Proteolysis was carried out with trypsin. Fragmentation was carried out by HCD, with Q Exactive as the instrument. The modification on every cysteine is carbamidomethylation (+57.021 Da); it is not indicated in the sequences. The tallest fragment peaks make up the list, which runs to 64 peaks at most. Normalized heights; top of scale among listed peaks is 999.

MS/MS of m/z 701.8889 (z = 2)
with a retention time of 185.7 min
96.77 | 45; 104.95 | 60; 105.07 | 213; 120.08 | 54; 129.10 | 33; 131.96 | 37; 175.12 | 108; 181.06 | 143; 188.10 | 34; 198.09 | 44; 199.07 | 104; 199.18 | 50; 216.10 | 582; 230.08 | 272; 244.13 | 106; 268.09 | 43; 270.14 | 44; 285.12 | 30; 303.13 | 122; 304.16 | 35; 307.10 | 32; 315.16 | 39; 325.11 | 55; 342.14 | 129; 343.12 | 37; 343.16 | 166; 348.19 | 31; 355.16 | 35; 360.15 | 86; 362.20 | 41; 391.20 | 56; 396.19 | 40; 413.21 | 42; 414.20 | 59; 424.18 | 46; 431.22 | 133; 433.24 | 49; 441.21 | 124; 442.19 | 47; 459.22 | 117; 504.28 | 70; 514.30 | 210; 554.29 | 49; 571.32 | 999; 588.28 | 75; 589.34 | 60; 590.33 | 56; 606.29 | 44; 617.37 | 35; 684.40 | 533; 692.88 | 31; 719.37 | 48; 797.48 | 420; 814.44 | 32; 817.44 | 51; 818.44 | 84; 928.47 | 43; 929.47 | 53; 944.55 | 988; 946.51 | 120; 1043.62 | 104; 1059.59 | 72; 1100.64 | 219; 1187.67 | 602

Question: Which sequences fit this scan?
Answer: SQSGVFLIGPLER (very high)

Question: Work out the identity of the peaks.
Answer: 120.08 (imm F); 175.12 (y1); 188.10 (a2); 198.09 (b2-H2O); 199.07 (b2-NH3); 216.10 (b2); 244.13 (int(SGV)); 285.12 (b3-H2O); 303.13 (b3); 304.16 (y2); 342.14 (b4-H2O); 343.12 (b4-NH3); 360.15 (b4); 391.20 (int(SGVF)); 431.22 (a5); 441.21 (b5-H2O); 442.19 (b5-NH3); 459.22 (b5); 514.30 (y4); 554.29 (y5-NH3); 571.32 (y5); 588.28 (b6-H2O); 606.29 (b6); 684.40 (y6); 692.88 (precursor-H2O++); 719.37 (b7); 797.48 (y7); 814.44 (b8-H2O); 944.55 (y8); 1043.62 (y9); 1100.64 (y10); 1187.67 (y11)
Likely co-fragmented peptide: DNLLQDIGVASQK (2+), giving 230.08 (b2); 343.16 (b3); 362.20 (y3); 433.24 (y4); 817.44 (y8)